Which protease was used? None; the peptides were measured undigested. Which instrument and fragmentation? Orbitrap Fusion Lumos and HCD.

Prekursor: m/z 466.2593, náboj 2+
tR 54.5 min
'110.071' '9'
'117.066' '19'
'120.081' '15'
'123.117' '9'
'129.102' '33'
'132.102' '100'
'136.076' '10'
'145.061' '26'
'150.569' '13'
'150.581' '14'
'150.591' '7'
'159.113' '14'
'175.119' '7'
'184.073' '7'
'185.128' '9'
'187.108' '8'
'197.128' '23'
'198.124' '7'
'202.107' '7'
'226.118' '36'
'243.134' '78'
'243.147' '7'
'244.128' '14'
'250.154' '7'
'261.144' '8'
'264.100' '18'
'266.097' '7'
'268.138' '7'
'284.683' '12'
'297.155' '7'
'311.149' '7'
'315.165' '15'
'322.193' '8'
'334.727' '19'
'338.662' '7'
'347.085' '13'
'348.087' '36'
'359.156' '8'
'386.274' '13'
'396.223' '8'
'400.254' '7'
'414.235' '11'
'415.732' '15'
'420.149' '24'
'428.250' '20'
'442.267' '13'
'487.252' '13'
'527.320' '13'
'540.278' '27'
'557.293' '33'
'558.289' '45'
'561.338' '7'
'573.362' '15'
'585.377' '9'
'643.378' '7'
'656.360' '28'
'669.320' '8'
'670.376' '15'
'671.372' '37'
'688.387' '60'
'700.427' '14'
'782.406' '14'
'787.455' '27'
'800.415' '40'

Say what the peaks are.
132.102	y1 +L
261.144	y2 +E
573.362	y5 +KAL
688.387	y6 +D
787.455	y7 +V
145.061	b2 +GS
244.128	b3 +V
359.156	b4 +D
487.252	b5 +K
558.289	b6 +A
671.372	b7 +L
800.415	b8 +E
243.134	y2-H2O
670.376	y6-H2O
226.118	b3-H2O
540.278	b6-H2O
782.406	b8-H2O
117.066	a2
643.378	a7
159.113	int(SV-CO)
185.128	int(AL)
187.108	int(SV)
315.165	int(DKA)
414.235	int(VDKA)
428.250	int(DKAL)
442.267	int(KALE)

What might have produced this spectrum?
GSVDKALEL - 0.99

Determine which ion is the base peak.
That peak, m/z 132.102, is y1: the last residue (L), charge 1+.

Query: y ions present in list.
y1, y2, y5, y6 and y7.

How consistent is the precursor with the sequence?
The error is +2.0 ppm relative to the theoretical m/z of 466.2584.